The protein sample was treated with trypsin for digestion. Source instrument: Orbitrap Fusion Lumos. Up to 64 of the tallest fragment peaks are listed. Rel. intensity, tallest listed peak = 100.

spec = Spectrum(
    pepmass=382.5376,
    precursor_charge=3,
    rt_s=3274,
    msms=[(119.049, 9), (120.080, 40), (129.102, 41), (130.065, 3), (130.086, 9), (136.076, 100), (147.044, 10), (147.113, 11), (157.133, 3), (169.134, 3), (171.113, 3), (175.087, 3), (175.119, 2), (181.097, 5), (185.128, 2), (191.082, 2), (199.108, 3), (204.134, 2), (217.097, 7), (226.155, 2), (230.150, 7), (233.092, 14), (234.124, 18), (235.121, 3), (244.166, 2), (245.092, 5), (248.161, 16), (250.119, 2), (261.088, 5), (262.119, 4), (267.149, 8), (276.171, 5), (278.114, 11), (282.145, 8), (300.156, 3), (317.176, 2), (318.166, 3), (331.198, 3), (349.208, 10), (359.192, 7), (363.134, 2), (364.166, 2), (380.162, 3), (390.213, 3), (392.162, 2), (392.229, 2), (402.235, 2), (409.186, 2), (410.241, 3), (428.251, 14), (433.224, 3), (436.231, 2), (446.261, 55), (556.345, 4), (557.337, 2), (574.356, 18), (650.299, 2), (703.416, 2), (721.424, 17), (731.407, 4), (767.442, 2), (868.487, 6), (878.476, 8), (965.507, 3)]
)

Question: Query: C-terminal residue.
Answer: The residue is lysine (K).

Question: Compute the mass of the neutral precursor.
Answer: 1144.591 Da, which is the difference m/z − 1.00728 multiplied by 3.

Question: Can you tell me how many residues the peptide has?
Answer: It has 9 residues.

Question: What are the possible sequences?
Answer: YNFFKPTTK
Est. probability: 0.99

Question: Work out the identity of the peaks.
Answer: 120.080 is imm(F) | 129.102 is y1-H2O | 130.086 is y1-NH3 | 136.076 is imm(Y) | 147.113 is y1 | 171.113 is internal PT-CO | 181.097 is internal PT-H2O | 199.108 is internal PT | 226.155 is internal KP | 230.150 is y2-H2O | 234.124 is internal NF-CO | 248.161 is y2 | 250.119 is a2 | 261.088 is b2-NH3 | 262.119 is internal NF | 276.171 is internal FK | 278.114 is b2 | 282.145 is internal PTT-H2O | 300.156 is internal PTT | 331.198 is y3-H2O | 349.208 is y3 | 409.186 is internal NFF | 428.251 is y4-H2O | 446.261 is y4 | 556.345 is y5-H2O | 574.356 is y5 | 703.416 is y6-H2O | 721.424 is y6 | 868.487 is y7 | 965.507 is y8-NH3